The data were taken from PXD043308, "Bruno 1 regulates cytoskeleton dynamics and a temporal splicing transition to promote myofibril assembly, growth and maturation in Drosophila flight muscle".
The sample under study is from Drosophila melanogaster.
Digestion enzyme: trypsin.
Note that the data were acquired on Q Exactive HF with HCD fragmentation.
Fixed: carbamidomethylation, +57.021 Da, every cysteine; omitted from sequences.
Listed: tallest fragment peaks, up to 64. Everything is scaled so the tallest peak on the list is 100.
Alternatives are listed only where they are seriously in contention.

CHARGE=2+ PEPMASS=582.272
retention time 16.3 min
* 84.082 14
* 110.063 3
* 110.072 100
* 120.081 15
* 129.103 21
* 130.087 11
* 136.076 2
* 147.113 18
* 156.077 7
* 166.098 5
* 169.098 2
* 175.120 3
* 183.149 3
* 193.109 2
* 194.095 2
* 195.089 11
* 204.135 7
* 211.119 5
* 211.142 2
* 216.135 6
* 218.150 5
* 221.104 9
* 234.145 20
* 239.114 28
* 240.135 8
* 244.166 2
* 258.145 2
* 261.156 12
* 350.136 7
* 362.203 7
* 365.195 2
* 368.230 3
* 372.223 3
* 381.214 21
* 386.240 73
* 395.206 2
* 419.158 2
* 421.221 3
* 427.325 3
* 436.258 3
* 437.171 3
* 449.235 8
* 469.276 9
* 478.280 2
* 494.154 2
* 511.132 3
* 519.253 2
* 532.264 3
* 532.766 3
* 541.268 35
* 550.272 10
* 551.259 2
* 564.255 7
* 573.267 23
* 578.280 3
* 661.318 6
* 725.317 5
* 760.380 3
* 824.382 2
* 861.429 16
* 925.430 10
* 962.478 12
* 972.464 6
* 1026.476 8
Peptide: HTTVM(+15.99)ESTGGK
Probability: 99%
Modified residues: oxidation on M5
Calculated monoisotopic mass: 1162.5288 Da
Bonds covered: 10 of 10
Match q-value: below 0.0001
Species: Drosophila melanogaster
Precursor neutral mass: 1162.529 Da
Ion assignments: 84.082: immonium K-NH3, 110.072: immonium H, 129.103: y1-H2O+, 130.087: y1-NH3+, 147.113: y1+, 204.135: y2+, 211.119: a2+, 221.104: b2-H2O+, 239.114: b2+, 261.156: y3+, 362.203: y4+, 421.221: b4-H2O+, 449.235: y5+, 550.272: precursor-CH4SO++, 573.267: precursor-H2O++, 578.280: y6+, 661.318: y7-CH4SO+, 725.317: y7+, 760.380: y8-CH4SO+, 824.382: y8+, 861.429: y9-CH4SO+, 925.430: y9+, 962.478: y10-CH4SO+, 1026.476: y10+